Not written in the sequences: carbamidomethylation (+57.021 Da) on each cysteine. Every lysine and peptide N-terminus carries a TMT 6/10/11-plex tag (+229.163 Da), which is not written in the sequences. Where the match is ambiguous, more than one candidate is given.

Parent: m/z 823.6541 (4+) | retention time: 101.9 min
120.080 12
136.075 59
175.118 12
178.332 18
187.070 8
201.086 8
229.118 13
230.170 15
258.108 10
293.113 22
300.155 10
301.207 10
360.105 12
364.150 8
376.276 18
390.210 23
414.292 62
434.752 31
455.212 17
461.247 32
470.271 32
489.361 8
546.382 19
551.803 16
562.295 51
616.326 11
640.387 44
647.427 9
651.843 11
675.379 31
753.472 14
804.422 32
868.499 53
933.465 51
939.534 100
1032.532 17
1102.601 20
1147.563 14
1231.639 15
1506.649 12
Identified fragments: [(175.118, "y1 +R"), (390.210, "y3 +SQ"), (461.247, "y4 +A"), (562.295, "y5 +T"), (675.379, "y6 +L"), (804.422, "y7 +E"), (933.465, "y8 +E"), (1032.532, "y9 +V"), (1147.563, "y10 +D"), (1506.649, "y13 +DDE"), (301.207, "b1 +A"), (414.292, "b2 +I"), (640.387, "b4 +PE"), (753.472, "b5 +L"), (868.499, "b6 +D"), (939.534, "b7 +A"), (1102.601, "b8 +Y"), (1231.639, "b9 +E"), (187.070, "int(DA)"), (201.086, "int(EA)"), (229.118, "int(LD)"), (258.108, "int(AEG)"), (293.113, "int(YE)"), (300.155, "int(LDA)"), (360.105, "int(DDE)"), (364.150, "int(AYE)"), (455.212, "int(PELD)"), (136.075, "imm. Y"), (230.170, "tag ion")]
Peptide call: AIPELDAYEAEGLALDDEDVEELTASQR - 0.99
Modified residues: only the fixed ones
Molecular formula: C138[13C]4H224N33[15N]O55
Monoisotopic mass: 3290.5881 Da
Error: -0.2 ppm
Explained intensity: 81%
Source protein: DNA replication licensing factor MCM2 (MCM2, P49736)
Residues: 83-110
Precursor neutral mass: 3290.587 Da
Residues whose order the peaks leave open: P3-E4, A10-L15, D16-E18, S26-Q27

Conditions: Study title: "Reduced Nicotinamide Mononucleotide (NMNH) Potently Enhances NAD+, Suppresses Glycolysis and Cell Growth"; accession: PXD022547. Organism: Homo sapiens. Cleaved with trypsin. The instrument was Orbitrap Fusion Lumos, and the fragmentation method was HCD.